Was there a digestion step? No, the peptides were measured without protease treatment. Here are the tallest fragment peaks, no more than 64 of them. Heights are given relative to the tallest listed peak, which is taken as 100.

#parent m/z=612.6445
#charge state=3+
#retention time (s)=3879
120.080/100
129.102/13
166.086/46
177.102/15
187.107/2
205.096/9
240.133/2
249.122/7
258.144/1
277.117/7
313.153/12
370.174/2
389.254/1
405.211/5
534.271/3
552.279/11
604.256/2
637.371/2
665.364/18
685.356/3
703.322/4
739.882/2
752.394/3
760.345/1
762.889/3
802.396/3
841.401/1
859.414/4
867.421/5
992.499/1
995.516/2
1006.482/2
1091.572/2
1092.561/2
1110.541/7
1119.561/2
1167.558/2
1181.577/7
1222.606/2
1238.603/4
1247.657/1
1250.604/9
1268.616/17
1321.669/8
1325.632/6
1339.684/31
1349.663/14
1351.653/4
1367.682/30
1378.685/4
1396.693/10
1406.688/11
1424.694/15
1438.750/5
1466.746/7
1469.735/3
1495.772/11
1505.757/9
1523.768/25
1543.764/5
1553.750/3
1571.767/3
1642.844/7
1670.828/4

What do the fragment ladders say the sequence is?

Precursor: m/z 612.6445; charge: 3+; neutral mass: 1834.912 Da.

y-ion series, C-terminus onward, starting at 19.018 (water plus a proton):
y1 166.086: +147.068 = F
y2 313.153: +147.067 = F
y3 370.174: +57.021 = G
y 841.401: +471.227 = residues not identified by this step
From: last y ion; to: whole peptide (MH+); difference: 994.52 = residues not identified by this step

b ions, from the N-terminus, starting at a proton (1.007):
b2 277.117: +276.110 = a gap that fits E + F (order open)
b3 405.211: +128.094 = K
b4 552.279: +147.068 = F
b5 665.364: +113.085 = L/I
b6 752.394: +87.030 = S
b7 867.421: +115.027 = D
b8 995.516: +128.095 = K
b9 1110.541: +115.025 = D
b10 1181.577: +71.036 = A
b11 1268.616: +87.039 = S
b12 1367.682: +99.066 = V
b13 1466.746: +99.064 = V
b14 1523.768: +57.022 = G
b15 1670.828: +147.060 = F
Whole peptide (MH+, less water) minus the last b ion: 147.08 = F

The steps fix <gap 276.110>KFLSDKDASVVGFF, where a mass stands for residues that they leave open. Each L may be isoleucine.

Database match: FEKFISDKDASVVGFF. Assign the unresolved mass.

276.110 Da is FE, whose residues add up to 276.111.
Its calculated mass is 1834.914 Da, and the precursor gives 1834.912.

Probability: 99%
Assignments: 120.080 -> imm(F) | 166.086 -> y1 | 1339.684 -> a12 | 1367.682 -> b12 | 1523.768 -> b14 | 665.364 -> b5 | 1268.616 -> b11 | 177.102 -> internal GF-CO | 1349.663 -> b12-H2O | 313.153 -> y2 | 552.279 -> b4 | 1495.772 -> a14 | 1250.604 -> b11-H2O | 1505.757 -> b14-H2O | 205.096 -> internal GF | 249.122 -> a2 | 277.117 -> b2 | 1181.577 -> b10 | 1642.844 -> a15 | 1466.746 -> b13 | 1110.541 -> b9 | 1438.750 -> a13 | 867.421 -> b7 | 405.211 -> b3 | 1670.828 -> b15 | 752.394 -> b6 | 534.271 -> b4-H2O | 240.133 -> internal EK-H2O | 637.371 -> a5 | 370.174 -> y3 | 187.107 -> internal SV | 995.516 -> b8 | 841.401 -> y8 | 258.144 -> internal EK | 389.254 -> internal KFI